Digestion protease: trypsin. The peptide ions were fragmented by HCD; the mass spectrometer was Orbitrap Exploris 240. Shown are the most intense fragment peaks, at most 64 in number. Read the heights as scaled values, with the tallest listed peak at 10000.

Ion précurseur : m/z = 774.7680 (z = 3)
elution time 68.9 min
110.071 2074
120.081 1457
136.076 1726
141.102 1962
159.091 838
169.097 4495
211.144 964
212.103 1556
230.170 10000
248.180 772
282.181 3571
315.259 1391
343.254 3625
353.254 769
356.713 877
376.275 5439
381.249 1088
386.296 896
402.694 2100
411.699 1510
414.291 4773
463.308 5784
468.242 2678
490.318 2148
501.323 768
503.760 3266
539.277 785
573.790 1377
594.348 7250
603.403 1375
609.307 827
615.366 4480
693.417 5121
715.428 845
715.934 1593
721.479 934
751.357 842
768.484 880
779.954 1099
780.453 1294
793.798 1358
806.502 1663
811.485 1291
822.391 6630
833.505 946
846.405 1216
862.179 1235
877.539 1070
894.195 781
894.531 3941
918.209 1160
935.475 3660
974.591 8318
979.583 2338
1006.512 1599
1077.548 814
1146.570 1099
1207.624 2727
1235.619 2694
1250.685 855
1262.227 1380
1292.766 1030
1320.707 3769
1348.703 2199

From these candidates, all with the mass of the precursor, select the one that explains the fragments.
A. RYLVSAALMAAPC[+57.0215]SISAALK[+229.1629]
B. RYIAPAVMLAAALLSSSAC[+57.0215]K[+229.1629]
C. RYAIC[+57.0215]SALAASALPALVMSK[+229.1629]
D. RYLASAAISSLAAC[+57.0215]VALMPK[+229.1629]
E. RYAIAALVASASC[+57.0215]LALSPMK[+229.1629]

Choose C, RYAIC[+57.0215]SALAASALPALVMSK[+229.1629].

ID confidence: confident, 99%
What each peak is:
  230.170 tag ion
  974.591 y7
  594.348 y3
  822.391 b7
  463.308 y2
  376.275 y1
  693.417 y4
  169.097 int PA
  1320.707 a13
  935.475 b8
  282.181 int ALP
  503.760 b9^2
  1207.624 a12
  1235.619 b12
  468.242 b8^2
  1348.703 b13
  402.694 b7-18^2
  141.102 int PA-28
  136.076 Y immonium
  806.502 y5
  1006.512 b9
  411.699 b7^2
  573.790 b11-18^2
  1146.570 b11-18
  381.249 int PALV
  877.539 y6
  211.144 int LP
  751.357 b6
  609.307 b12-18^2
  1077.548 b10
  539.277 b10^2